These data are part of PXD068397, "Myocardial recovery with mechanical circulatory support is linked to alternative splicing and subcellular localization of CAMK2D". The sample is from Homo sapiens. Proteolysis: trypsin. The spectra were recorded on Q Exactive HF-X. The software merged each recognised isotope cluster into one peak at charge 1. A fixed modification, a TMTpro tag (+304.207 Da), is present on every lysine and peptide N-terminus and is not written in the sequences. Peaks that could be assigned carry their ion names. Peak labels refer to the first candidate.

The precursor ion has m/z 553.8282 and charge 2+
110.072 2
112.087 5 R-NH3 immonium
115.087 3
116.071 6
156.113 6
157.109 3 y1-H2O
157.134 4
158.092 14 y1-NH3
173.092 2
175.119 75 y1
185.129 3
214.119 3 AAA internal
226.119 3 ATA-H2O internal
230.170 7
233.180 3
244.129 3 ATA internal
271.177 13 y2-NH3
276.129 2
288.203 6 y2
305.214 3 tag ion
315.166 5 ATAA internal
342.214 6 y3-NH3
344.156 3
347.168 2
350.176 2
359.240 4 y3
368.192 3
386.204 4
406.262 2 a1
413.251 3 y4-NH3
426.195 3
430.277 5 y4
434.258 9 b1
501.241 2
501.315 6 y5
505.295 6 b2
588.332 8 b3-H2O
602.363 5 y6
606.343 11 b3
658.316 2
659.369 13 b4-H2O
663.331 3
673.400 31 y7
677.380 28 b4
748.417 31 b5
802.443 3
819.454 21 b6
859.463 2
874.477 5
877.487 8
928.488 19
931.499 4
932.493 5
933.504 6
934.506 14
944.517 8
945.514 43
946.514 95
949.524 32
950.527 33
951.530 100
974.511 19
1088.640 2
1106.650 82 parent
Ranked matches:
1. EATAAALR, very strong
PTMs: only the fixed ones
Elemental formula: C41[13C]7H84N12[15N]2O15
Bonds covered: 7 of 7
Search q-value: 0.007
Observed mass: 1105.642 Da